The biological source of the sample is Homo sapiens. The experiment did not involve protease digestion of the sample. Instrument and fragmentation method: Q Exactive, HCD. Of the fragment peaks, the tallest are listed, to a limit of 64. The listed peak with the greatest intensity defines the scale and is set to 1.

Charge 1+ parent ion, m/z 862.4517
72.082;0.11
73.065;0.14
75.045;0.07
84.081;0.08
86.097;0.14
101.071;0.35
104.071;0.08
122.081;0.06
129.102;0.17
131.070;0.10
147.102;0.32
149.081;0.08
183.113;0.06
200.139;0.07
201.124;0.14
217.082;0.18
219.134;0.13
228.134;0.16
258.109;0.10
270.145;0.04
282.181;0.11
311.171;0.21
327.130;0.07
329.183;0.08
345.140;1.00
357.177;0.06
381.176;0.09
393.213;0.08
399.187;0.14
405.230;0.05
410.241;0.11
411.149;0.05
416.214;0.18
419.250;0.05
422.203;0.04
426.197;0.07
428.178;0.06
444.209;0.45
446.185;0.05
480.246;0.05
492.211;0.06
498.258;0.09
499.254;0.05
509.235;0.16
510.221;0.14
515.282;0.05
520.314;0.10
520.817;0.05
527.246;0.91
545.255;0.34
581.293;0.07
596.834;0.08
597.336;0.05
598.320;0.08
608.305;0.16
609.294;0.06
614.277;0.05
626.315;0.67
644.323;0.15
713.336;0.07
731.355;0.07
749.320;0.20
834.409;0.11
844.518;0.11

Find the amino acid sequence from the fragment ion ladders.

Neutral mass 861.444 Da (precursor m/z 862.4517, 1+).

b series | from N-terminus | start H+ (1.007):
b2 217.082: +216.075 = a mass that would fit C + L/I, or D + T, or E + S
b3 345.140: +128.058 = Q
b4 444.209: +99.069 = V
b5 545.255: +101.046 = T
b6 644.323: +99.068 = V
b7 731.355: +87.032 = S
Step from the last b ion to MH+ less water: 113.09 = L/I

So far the sequence reads <216.075>QVTVSL, with masses in place of the unread parts. Each L may be isoleucine.

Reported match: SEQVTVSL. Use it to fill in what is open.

The gap of 216.075 is SE, calculated 216.075.
The whole peptide comes to 861.444 Da, against 861.444 measured.

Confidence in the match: 0.99
Peak labels:
72.082: immonium V
86.097: immonium L/I
101.071: immonium Q
200.139: QV-CO internal
201.124: y2-H2O
217.082: b2
219.134: y2
228.134: QV internal
258.109: EQ internal
311.171: QVT-H2O internal
329.183: QVT internal
345.140: b3
357.177: EQV internal
416.214: a4
419.250: y4
426.197: b4-H2O
444.209: b4
527.246: b5-H2O
545.255: b5
626.315: b6-H2O
644.323: b6
731.355: b7